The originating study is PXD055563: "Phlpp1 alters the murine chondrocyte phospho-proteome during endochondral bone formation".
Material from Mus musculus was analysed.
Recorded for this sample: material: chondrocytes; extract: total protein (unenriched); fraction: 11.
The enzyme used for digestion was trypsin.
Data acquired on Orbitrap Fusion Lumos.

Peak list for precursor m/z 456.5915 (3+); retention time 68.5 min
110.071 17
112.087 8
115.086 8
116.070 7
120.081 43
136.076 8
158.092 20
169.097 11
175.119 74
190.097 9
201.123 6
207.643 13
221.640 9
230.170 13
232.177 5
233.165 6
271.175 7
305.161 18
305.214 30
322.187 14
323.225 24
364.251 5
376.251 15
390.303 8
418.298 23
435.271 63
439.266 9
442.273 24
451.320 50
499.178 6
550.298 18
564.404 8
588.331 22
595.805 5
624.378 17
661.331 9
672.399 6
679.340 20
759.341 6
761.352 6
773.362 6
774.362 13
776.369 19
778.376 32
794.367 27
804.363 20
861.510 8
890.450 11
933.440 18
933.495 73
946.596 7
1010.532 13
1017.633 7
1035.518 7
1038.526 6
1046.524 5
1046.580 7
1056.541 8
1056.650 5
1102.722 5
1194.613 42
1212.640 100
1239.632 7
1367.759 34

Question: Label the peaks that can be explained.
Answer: 175.12 y1+ +R, 322.19 y2+ +F, 435.27 y3+ +L, 550.30 y4+ +D, 679.34 y5+ +E, 794.37 y6+ +D, 418.30 b1+ +[+304.2071]-L, 933.50 b5+, 1046.58 b6+ +L, 158.09 y1-NH3+, 305.16 y2-NH3+, 661.33 y5-H2O+, 933.44 y7-NH3+, 672.40 b3-NH3+, 390.30 a1+, 1367.76 precursor+, 112.09 immonium R-NH3, 120.08 immonium F, 305.21 cleaved tag

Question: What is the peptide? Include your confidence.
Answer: [+304.2071]-LRDEDLFR - very high, 99%

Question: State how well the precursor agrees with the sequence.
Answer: Against the calculated m/z of 456.5916, the error is -0.2 ppm.